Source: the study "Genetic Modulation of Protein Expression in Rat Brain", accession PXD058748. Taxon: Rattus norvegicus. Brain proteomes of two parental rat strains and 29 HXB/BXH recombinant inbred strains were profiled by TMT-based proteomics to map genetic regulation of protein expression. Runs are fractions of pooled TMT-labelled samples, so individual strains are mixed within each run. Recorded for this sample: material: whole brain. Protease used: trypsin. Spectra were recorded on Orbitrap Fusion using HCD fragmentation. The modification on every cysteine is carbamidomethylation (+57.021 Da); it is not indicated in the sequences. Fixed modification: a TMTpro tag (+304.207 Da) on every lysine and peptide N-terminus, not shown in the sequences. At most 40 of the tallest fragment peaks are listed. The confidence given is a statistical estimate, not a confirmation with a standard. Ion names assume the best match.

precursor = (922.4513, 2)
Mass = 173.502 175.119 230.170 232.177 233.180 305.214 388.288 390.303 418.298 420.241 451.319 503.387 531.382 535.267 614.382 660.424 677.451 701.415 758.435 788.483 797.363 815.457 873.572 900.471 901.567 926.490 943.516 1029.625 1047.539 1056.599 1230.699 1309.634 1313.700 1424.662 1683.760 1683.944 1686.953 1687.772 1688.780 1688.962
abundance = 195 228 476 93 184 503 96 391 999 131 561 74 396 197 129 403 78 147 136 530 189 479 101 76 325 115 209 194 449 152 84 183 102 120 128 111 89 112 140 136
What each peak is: 175.12 = y1 +R | 900.47 = y8 | 1047.54 = y9 +F | 1309.63 = y11 +FD | 1424.66 = y12 +D | 420.24 = b1 +D | 535.27 = b2 +D | 797.36 = b4 +FD | 305.21 = tag ion
Assignment: DDFDFGTMSHVIR - high, 90%
Modified residues: only the fixed ones | Chemical formula: C75[13C]7H123N19[15N]2O25S | Mass error: -0.8 ppm | Cleavages seen: 5 of 12 | Protein match: proton-translocating NAD(P)(+) transhydrogenase (Nnt, A0A8I6A0P0) | Order not shown by the fragments: F3-D4, G6-I12